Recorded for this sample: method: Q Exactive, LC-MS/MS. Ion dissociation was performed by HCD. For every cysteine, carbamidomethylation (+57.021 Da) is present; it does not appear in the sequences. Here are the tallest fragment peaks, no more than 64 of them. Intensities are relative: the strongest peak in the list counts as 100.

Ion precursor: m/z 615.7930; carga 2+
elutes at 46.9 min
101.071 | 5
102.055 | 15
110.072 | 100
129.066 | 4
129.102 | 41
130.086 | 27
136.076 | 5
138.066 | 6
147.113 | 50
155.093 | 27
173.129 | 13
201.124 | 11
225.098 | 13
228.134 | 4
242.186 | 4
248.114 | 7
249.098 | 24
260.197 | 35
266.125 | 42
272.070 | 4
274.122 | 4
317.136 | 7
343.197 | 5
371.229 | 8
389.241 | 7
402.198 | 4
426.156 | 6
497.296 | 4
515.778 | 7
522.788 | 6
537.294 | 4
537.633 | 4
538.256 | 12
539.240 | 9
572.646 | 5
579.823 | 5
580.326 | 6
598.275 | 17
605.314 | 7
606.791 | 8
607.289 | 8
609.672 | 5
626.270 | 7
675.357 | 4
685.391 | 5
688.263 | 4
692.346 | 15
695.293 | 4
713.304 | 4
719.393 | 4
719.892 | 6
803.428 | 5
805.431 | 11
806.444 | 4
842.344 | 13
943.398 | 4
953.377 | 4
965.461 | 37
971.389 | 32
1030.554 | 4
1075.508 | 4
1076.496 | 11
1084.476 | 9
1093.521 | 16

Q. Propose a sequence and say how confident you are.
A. {"HQCLSSEELK": 0.99}

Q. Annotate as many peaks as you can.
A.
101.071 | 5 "immonium Q"
102.055 | 15 "immonium E"
110.072 | 100 "immonium H"
129.066 | 4 "?"
129.102 | 41 "y1-18"
130.086 | 27 "y1-17"
136.076 | 5 "?"
138.066 | 6 "?"
147.113 | 50 "y1"
155.093 | 27 "?"
173.129 | 13 "int(LS-28)"
201.124 | 11 "int(LS)"
225.098 | 13 "?"
228.134 | 4 "?"
242.186 | 4 "y2-18"
248.114 | 7 "b2-18"
249.098 | 24 "b2-17"
260.197 | 35 "y2"
266.125 | 42 "b2"
272.070 | 4 "?"
274.122 | 4 "int(CL)"
317.136 | 7 "?"
343.197 | 5 "?"
371.229 | 8 "y3-18"
389.241 | 7 "y3"
402.198 | 4 "?"
426.156 | 6 "b3"
497.296 | 4 "?"
515.778 | 7 "?"
522.788 | 6 "?"
537.294 | 4 "?"
537.633 | 4 "?"
538.256 | 12 "y9-18^2"
539.240 | 9 "b4"
572.646 | 5 "?"
579.823 | 5 "?"
580.326 | 6 "?"
598.275 | 17 "a5"
605.314 | 7 "y5"
606.791 | 8 "precursor-18^2"
607.289 | 8 "precursor-18^2+i"
609.672 | 5 "?"
626.270 | 7 "b5"
675.357 | 4 "?"
685.391 | 5 "?"
688.263 | 4 "?"
692.346 | 15 "y6"
695.293 | 4 "b6-18"
713.304 | 4 "b6"
719.393 | 4 "?"
719.892 | 6 "?"
803.428 | 5 "?"
805.431 | 11 "y7"
806.444 | 4 "?"
842.344 | 13 "b7"
943.398 | 4 "a8"
953.377 | 4 "b8-18"
965.461 | 37 "y8"
971.389 | 32 "b8"
1030.554 | 4 "?"
1075.508 | 4 "y9-18"
1076.496 | 11 "y9-17"
1084.476 | 9 "b9"
1093.521 | 16 "y9"

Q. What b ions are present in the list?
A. b2, b3, b4, b5, b6, b7, b8 and b9.

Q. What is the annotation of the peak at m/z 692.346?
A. Identity of m/z 692.346: y6 - the last 6 residues (SSEELK), charge 1+.

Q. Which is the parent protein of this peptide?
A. Peroxisomal sarcosine oxidase (PIPOX, Q9P0Z9), residues 117 to 126.